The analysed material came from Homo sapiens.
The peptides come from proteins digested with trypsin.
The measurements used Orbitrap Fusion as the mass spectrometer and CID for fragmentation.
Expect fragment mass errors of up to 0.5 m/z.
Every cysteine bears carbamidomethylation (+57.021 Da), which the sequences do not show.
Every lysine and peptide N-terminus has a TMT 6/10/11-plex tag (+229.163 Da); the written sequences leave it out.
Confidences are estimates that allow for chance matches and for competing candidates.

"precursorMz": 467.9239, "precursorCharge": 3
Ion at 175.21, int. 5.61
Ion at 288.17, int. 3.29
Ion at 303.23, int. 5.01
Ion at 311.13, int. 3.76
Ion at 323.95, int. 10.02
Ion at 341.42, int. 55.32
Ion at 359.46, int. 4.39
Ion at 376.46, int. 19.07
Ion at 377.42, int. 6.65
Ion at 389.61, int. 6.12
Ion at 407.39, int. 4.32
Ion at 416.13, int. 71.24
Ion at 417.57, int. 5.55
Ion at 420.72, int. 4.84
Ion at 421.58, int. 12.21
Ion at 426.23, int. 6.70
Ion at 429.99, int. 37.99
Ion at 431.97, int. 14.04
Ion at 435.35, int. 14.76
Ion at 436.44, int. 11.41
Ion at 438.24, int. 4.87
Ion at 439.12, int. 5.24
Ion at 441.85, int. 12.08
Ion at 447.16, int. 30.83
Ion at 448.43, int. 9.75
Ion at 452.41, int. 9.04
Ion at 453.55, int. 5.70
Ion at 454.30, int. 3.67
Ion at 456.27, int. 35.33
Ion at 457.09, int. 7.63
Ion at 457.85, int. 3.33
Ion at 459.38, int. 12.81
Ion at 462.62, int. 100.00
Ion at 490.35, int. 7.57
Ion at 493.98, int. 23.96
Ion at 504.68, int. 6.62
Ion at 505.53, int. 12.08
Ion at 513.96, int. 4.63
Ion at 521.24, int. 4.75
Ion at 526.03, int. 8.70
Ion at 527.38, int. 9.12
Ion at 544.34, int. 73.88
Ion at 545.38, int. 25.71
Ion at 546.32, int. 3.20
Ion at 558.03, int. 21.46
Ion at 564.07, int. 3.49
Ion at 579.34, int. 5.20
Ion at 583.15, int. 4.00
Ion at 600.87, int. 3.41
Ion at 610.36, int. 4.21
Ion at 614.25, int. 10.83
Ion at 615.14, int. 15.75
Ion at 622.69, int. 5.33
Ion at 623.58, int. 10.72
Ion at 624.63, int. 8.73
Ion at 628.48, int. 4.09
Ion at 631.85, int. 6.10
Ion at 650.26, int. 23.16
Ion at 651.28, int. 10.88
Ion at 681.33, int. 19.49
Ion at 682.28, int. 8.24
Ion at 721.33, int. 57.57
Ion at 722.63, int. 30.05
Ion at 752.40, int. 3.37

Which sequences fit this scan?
{"YWAAHQQLR": 0.99}

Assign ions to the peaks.
y1 175.21
y2 288.17
y3 416.13
y4 544.34
y5 681.33
y5^2+ 341.42
y6 752.40
y8^2+ 505.53
b2 579.34
b3 650.26
b4 721.33
b5^2+ 429.99
b6^2+ 493.98
b7^2+ 558.03
b8^2+ 614.25
y4 isotope 545.38
b3 isotope 651.28
y5 isotope 682.28

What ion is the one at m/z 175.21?
The ion y1 gives the peak at m/z 175.21; it corresponds to the last residue (R), charge 1+.